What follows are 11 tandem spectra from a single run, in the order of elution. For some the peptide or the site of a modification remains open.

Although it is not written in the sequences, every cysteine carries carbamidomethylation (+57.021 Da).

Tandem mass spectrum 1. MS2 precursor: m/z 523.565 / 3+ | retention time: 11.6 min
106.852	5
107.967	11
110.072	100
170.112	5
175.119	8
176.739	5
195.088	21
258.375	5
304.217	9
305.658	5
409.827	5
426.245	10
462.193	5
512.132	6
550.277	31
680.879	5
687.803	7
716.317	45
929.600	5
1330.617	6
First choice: HGCDTNAACRPGPR
How sure: probable, 90%
Interpreted peaks:
175.119 y1
426.245 y4
550.277 y10(2+)
687.803 y12(2+)
716.317 y13(2+)
195.088 b2
110.072 imm H

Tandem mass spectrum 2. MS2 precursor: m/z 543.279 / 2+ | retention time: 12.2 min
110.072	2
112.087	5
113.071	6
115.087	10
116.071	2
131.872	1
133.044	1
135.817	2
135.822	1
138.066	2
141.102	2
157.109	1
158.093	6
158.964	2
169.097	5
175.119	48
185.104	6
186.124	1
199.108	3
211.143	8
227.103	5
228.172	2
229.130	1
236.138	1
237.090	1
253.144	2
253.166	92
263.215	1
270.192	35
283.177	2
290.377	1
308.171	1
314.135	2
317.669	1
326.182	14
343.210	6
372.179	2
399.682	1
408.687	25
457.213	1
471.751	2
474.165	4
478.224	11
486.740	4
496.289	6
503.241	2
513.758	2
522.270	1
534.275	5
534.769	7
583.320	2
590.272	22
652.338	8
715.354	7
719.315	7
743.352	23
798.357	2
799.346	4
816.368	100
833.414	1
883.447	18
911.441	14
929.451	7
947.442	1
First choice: LRPESCPAR
How sure: secure, 99%
Interpreted peaks:
175.119 y1
343.210 y3
503.241 y4
590.272 y5
719.315 y6
816.368 y7
408.687 y7(2+)
486.740 y8(2+)
270.192 b2
496.289 b4
583.320 b5
743.352 b6
372.179 b6(2+)
911.441 b8
157.109 y1-H2O
158.093 y1-NH3
229.130 y2-NH3
326.182 y3-NH3
798.357 y7-H2O
799.346 y7-NH3
399.682 y7-H2O(2+)
478.224 y8-NH3(2+)
253.166 b2-NH3
715.354 a6
883.447 a8
534.275 prec-H2O(2+)
534.769 prec-NH3(2+)
141.102 PA-CO internal
169.097 PA internal
199.108 PE-CO internal
227.103 PE internal
314.135 PES internal
474.165 PESC internal
112.087 imm R-NH3
133.044 imm C(cam)

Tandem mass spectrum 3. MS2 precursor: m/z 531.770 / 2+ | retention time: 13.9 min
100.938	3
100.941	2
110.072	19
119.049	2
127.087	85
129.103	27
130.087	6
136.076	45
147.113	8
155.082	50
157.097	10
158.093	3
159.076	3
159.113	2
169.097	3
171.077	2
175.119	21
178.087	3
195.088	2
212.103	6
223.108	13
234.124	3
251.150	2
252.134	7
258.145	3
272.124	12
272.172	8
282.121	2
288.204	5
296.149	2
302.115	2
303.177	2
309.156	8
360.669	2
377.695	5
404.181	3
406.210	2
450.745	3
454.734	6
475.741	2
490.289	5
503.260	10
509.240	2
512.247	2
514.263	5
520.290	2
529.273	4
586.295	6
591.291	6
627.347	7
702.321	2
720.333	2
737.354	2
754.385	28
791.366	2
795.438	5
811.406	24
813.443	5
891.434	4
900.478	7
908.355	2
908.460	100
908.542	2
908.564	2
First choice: GPPP[Oxidation]GSANPPR
How sure: outside chance, 35%
Other candidates: GPPGPSANP[Oxidation]PR, outside chance, 15%
Interpreted peaks, taking the likeliest candidate:
175.119 y1
272.172 y2
811.406 y8
406.210 y8(2+)
908.460 y9
454.734 y9(2+)
503.260 y10(2+)
155.082 b2
252.134 b3
509.240 b6
791.366 b9
158.093 y1-NH3
891.434 y9-NH3
234.124 b3-H2O
127.087 a2
159.076 SA internal
171.077 P[Oxidation]G internal
212.103 NP internal
309.156 NPP internal

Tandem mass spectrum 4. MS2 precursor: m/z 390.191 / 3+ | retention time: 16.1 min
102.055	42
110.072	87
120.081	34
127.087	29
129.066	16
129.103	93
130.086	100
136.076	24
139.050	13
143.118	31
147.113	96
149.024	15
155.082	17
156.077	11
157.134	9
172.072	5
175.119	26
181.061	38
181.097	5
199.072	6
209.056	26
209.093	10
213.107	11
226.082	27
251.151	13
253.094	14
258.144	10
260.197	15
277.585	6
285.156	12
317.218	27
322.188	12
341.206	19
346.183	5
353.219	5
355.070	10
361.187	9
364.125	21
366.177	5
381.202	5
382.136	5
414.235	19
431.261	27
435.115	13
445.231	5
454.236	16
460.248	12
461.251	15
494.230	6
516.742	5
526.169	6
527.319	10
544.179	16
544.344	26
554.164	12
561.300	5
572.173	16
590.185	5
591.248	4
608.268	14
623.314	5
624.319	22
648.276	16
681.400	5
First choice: ENEDHLNGLK
How sure: secure, 99%
Interpreted peaks:
147.113 y1
260.197 y2
317.218 y3
431.261 y4
544.344 y5
681.400 y6
341.206 y6(2+)
129.103 y1-H2O
130.086 y1-NH3
414.235 y4-NH3
527.319 y5-NH3
454.236 y8-H2O(2+)
226.082 b2-H2O
102.055 a1
172.072 NG internal
251.151 HL internal
253.094 DH internal
285.156 LNG internal
364.125 EDH-H2O internal
366.177 DHL internal
382.136 EDH internal
110.072 imm H

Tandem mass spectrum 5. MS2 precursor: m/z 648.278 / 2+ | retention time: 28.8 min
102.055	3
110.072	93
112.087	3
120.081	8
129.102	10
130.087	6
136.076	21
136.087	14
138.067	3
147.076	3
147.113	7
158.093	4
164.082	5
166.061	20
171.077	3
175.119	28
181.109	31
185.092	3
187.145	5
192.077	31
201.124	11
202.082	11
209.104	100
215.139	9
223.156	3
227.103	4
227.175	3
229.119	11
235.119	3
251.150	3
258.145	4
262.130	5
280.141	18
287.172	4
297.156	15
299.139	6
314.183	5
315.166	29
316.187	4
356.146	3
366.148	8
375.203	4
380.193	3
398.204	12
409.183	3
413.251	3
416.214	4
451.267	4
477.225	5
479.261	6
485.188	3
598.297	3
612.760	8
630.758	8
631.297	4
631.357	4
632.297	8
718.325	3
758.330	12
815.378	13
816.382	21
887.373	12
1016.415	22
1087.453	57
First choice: AHAEECFFER
How sure: secure, 99%
Interpreted peaks:
175.119 y1
598.297 y4
758.330 y5
887.373 y6
1016.415 y7
1087.453 y8
612.760 y9(2+)
209.104 b2
280.141 b3
409.183 b4
158.093 y1-NH3
262.130 b3-H2O
181.109 a2
102.055 imm E
110.072 imm H
112.087 imm R-NH3
120.081 imm F

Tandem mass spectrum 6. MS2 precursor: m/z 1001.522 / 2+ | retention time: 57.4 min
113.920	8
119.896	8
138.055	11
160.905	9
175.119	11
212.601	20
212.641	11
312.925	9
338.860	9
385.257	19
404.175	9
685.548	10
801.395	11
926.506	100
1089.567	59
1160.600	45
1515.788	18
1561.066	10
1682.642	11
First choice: VTGTQGANLAYPAGSTQPIR
How sure: probable, 90%
Interpreted peaks:
175.119 y1
385.257 y3
926.506 y9
1089.567 y10
1160.600 y11
1515.788 y15

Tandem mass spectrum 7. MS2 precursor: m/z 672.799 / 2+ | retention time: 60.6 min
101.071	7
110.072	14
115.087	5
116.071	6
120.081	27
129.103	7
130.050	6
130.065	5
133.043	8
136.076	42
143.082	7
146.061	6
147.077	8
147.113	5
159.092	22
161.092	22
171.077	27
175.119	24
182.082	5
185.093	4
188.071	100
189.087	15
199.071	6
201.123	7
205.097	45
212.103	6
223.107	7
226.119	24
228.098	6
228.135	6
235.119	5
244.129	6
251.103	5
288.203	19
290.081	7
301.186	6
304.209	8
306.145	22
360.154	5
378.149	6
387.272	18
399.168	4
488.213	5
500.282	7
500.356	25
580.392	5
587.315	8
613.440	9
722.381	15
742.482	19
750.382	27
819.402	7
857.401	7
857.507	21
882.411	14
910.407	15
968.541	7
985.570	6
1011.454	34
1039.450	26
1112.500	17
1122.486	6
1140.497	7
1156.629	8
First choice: RLTESYCETW
How sure: secure, 99%
Interpreted peaks:
205.097 y1
306.145 y2
500.282 b4
587.315 b5
750.382 b6
910.407 b7
1039.450 b8
1140.497 b9
1122.486 b9-H2O
722.381 a6
882.411 a7
1011.454 a8
1112.500 a9
133.043 imm C(cam)
136.076 imm Y
159.092 imm W

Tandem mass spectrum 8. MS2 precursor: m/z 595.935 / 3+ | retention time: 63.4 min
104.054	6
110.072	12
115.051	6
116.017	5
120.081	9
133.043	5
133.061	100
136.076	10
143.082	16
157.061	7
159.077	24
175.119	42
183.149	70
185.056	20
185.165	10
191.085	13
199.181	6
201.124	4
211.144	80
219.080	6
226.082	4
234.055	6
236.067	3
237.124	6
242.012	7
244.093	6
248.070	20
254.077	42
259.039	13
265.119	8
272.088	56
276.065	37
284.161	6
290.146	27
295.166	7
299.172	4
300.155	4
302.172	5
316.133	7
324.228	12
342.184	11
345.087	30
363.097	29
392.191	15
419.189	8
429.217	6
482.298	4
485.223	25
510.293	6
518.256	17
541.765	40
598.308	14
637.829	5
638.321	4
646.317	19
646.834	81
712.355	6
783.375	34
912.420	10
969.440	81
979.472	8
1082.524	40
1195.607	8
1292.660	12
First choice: DCSMPLIGEHQVEDR
How sure: secure, 99%
Interpreted peaks:
175.119 y1
290.146 y2
419.189 y3
518.256 y4
646.317 y5
783.375 y6
392.191 y6(2+)
912.420 y7
969.440 y8
485.223 y8(2+)
1082.524 y9
541.765 y9(2+)
1195.607 y10
598.308 y10(2+)
1292.660 y11
646.834 y11(2+)
712.355 y12(2+)
276.065 b2
363.097 b3
637.829 y11-H2O(2+)
638.321 y11-NH3(2+)
345.087 b3-H2O
248.070 a2
183.149 PL-CO internal
191.085 SM-CO internal
211.144 PL internal
219.080 SM internal
300.155 IGE internal
316.133 SMP internal
324.228 PLI internal
342.184 MPL internal
429.217 SMPL internal
510.293 PLIGE internal
104.054 imm M
110.072 imm H
133.043 imm C(cam)

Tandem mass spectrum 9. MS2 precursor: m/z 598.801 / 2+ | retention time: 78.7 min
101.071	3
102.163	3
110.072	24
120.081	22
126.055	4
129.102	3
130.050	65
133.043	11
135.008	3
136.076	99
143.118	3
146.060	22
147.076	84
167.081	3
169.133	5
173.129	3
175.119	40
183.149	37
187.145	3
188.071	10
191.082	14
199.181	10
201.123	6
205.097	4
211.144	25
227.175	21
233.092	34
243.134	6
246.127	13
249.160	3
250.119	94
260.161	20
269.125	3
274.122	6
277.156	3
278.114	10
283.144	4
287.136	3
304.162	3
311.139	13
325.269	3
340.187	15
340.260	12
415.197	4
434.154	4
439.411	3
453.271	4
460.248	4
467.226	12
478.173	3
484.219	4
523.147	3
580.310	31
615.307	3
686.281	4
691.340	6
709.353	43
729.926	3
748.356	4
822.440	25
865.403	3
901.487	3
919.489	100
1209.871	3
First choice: NYPLELYER
How sure: secure, 99%
Interpreted peaks:
175.119 y1
304.162 y2
467.226 y3
580.310 y4
709.353 y5
822.440 y6
919.489 y7
460.248 y7(2+)
278.114 b2
287.136 y2-NH3
691.340 y5-H2O
901.487 y7-H2O
250.119 a2
183.149 PL-CO internal
211.144 PL internal
243.134 LE internal
249.160 LY-CO internal
277.156 LY internal
340.187 PLE internal
453.271 PLEL internal
136.076 imm Y

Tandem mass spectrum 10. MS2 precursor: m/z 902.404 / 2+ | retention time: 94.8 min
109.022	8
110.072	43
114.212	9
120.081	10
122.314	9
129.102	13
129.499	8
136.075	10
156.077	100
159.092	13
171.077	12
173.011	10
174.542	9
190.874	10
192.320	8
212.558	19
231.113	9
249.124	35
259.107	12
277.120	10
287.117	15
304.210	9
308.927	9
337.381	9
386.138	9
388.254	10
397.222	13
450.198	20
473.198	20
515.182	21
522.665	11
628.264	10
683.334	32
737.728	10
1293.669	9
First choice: EFGSVDDENKPIWMH
How sure: probable, 90%
Interpreted peaks:
156.077 y1
287.117 y2
473.198 y3
683.334 y5
277.120 b2
259.107 b2-H2O
249.124 a2
397.222 PIW internal
110.072 imm H
120.081 imm F
159.092 imm W

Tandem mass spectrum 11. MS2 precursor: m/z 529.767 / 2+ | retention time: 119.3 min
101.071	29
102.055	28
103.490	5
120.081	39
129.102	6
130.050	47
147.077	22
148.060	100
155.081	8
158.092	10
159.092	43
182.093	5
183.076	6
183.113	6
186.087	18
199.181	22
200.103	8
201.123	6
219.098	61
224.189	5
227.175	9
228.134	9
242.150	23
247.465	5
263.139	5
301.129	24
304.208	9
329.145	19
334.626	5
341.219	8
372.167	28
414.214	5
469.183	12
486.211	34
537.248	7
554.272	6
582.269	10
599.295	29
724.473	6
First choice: NAWNIIQAE
How sure: secure, 99%
Interpreted peaks:
148.060 y1
219.098 y2
186.087 b2
372.167 b3
486.211 b4
599.295 b5
130.050 y1-H2O
329.145 y3-H2O
469.183 b4-NH3
582.269 b5-NH3
158.092 a2
199.181 II-CO internal
200.103 QA internal
227.175 II internal
228.134 NI internal
242.150 IQ internal
301.129 WN internal
341.219 NII internal
414.214 WNI internal
101.071 imm Q
102.055 imm E
159.092 imm W

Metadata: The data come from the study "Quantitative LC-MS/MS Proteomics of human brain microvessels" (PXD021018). The sample is from Homo sapiens. Label-free quantitative proteomics of microvessels isolated from human brain samples to measure drug-metabolizing enzymes, transporters and other proteins for use in physiologically based pharmacokinetic models. The samples are individual donor brains. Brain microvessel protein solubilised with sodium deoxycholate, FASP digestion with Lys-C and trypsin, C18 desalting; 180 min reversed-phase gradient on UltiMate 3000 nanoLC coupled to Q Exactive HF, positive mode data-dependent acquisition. Sample details: material: brain microvessels; extract: tryptic peptides (FASP). Peptides were produced with trypsin as the protease. Acquisition: HCD on Q Exactive HF.